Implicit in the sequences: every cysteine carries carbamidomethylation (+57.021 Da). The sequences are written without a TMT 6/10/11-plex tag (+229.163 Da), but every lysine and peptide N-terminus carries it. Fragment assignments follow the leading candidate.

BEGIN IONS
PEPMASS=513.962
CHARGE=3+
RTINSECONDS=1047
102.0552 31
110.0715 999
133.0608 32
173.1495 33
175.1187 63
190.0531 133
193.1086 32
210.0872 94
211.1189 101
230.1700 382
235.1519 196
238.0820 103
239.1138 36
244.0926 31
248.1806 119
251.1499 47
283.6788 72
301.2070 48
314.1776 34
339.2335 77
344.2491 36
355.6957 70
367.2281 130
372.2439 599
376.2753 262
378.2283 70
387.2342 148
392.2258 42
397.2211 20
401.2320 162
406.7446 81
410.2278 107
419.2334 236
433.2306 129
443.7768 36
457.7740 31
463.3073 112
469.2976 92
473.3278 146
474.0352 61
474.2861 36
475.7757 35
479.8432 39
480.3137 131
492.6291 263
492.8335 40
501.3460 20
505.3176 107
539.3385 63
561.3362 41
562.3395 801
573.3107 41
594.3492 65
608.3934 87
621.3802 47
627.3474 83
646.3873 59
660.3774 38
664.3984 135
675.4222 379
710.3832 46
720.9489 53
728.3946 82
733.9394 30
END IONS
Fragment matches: y_1 +K 376.28; y_2 +E 505.32; y_3 +G 562.34; y_4 +L 675.42; y_5(2+) +H 406.74; b_1 +H 367.23; b_2 +L 480.31; b_3 +M[Oxidation] 627.35; b_3(2+) 314.18; b_4 +T 728.39; b_5(2+) +H 433.23; b_4-64 664.40; b_4-18 710.38; b_4-18(2+) 355.70; a_1 339.23; prec-64(3+) 492.63; int. TH-28 211.12; int. TH 239.11; int. HL 251.15; immonium E 102.06; immonium H 110.07; intact tag 230.17
Plausible peptides:
1. HLM[Oxidation]THLGEK (confidence 0.99)
PTMs: oxidation on M3
Monoisotopic mass: 1538.8645 Da
Explained intensity: 55%
Backbone bonds with an ion: 8 of 8
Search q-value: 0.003
From protein: Myosin essential light chain (I6LKT3)

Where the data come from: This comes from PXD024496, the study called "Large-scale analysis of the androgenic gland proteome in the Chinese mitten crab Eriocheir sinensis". The biological source of the sample is Eriocheir sinensis. Sample conditions: material: androgenic gland. Proteolysis: trypsin. Instrument: Q Exactive HF (fragmentation by HCD).